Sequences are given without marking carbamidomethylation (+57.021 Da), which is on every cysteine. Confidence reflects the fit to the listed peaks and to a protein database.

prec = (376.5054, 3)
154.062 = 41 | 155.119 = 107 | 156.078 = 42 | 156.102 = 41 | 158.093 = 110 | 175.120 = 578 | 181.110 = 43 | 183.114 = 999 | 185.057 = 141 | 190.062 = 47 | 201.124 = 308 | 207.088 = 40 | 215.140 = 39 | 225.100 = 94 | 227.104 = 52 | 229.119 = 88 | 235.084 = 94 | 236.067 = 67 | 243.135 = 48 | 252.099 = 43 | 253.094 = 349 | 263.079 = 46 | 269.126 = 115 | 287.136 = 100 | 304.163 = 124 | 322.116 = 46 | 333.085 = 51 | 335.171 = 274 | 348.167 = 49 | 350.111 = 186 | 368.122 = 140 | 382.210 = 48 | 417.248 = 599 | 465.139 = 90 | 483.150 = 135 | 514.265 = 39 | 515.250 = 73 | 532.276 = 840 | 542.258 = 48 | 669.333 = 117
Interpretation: EVDDHDLER
Chance of being right: 99%
PTMs: none; Chemical formula: C45H70N14O20; Mass error: +4.7 ppm; Precursor neutral mass: 1126.494 Da; Cleavage: one end was not made by the enzyme
Fragment assignments: 175.120 = y1 | 304.163 = y2 | 417.248 = y3 | 532.276 = y4 | 669.333 = y5 | 335.171 = y5(2+) | 229.119 = b2 | 158.093 = y1-17 | 287.136 = y2-17 | 514.265 = y4-18 | 515.250 = y4-17 | 201.124 = a2 | 215.140 = internal-LE-28 | 225.100 = internal-DH-28 | 243.135 = internal-LE | 253.094 = internal-DH | 368.122 = internal-DDH | 483.150 = internal-DDHD

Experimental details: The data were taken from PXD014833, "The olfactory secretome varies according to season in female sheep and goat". The study covers Capra hircus and Ovis aries. Nasal mucus of female sheep and goats was sampled in the sexual activity and sexual rest seasons to test whether the olfactory secretome changes with season. Proteins were separated by 2D gel electrophoresis and the excised spots were identified by nano-LC-MS/MS. Nasal mucus extracted with CHCl3/MeOH, 2D-PAGE, in-gel trypsin digestion of spots, nano-LC C18 (PepMap) with Q Exactive, HCD MS/MS, Mascot search. Protease used: trypsin. Instrument: Q Exactive.